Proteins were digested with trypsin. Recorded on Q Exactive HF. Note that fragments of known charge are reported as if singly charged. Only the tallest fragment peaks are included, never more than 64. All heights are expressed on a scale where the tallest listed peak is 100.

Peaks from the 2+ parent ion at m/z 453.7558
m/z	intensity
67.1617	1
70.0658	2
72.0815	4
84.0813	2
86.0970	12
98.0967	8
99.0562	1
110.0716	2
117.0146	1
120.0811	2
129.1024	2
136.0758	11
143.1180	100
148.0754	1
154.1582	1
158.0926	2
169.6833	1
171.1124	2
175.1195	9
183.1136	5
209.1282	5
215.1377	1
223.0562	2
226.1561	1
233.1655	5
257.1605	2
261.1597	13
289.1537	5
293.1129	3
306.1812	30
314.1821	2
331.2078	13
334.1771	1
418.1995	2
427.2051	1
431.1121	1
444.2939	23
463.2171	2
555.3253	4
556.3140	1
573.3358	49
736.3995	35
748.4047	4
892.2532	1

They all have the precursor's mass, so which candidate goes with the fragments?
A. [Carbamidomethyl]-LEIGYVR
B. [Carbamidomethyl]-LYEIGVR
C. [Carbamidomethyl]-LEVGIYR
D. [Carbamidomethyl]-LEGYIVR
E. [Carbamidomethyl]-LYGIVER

(B)
The counts of b and y ions that match are 3 for A, 8 for B, 3 for C, 3 for D and 5 for E.

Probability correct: 85%
What each peak is:
175.12: y1
331.21: y3
444.29: y4
573.34: y5
736.40: y6
171.11: b1
334.18: b2
463.22: b3
158.09: y1-NH3
257.16: y2-NH3
314.18: y3-NH3
555.33: y5-H2O
556.31: y5-NH3
143.12: a1
306.18: a2
293.11: int. YE
72.08: imm(V)
86.10: imm(L/I)
136.08: imm(Y)